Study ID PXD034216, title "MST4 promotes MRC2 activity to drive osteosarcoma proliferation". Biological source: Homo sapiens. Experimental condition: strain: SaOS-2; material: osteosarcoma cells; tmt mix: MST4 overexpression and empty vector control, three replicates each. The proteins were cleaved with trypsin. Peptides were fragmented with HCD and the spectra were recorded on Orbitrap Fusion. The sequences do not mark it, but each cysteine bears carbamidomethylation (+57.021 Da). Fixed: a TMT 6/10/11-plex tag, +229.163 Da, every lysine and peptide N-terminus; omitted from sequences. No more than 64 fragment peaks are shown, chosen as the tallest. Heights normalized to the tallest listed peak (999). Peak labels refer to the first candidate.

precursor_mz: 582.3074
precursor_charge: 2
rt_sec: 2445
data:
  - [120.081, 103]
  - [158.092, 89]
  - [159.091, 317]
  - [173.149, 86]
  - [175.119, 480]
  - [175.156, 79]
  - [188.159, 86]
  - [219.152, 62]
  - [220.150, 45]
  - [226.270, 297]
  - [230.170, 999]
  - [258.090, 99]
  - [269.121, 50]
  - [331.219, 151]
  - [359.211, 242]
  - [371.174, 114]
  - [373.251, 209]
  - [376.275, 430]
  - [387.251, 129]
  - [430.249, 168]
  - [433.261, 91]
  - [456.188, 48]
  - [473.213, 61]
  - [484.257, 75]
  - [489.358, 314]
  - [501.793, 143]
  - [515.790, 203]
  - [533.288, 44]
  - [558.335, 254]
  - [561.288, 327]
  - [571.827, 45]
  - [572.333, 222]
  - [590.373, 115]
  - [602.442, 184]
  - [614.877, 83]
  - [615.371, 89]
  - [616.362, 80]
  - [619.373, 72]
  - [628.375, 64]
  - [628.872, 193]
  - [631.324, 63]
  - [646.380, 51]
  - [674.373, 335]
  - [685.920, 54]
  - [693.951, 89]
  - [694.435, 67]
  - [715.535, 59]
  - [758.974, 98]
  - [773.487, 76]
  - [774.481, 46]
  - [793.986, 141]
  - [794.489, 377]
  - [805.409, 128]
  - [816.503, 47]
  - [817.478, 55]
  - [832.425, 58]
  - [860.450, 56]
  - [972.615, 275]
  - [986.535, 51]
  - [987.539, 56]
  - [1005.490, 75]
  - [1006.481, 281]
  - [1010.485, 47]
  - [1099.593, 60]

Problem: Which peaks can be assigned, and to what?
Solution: 230.170: tag ion; 175.119: y(1)+; 674.373: b(4)+; 561.288: b(3)+; 159.091: immonium W; 359.211: b(1)+; 430.249: b(2)+; 331.219: a(1)+; 805.409: y(6)+; 158.092: y(1)-NH3+; 473.213: y(3)-NH3+; 860.450: b(5)+; 646.380: a(4)+; 533.288: a(3)+

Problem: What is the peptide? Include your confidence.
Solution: EAMLWER (95%)

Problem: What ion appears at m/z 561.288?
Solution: At m/z 561.288 the ion is b(3)+, which denotes the first 3 residues (EAM), charge 1+.

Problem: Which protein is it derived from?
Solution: Ras GTPase-activating protein 4 (RASA4, O43374), residues 738 to 744 (shared; other genes: 2).

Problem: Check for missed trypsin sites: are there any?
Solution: Zero.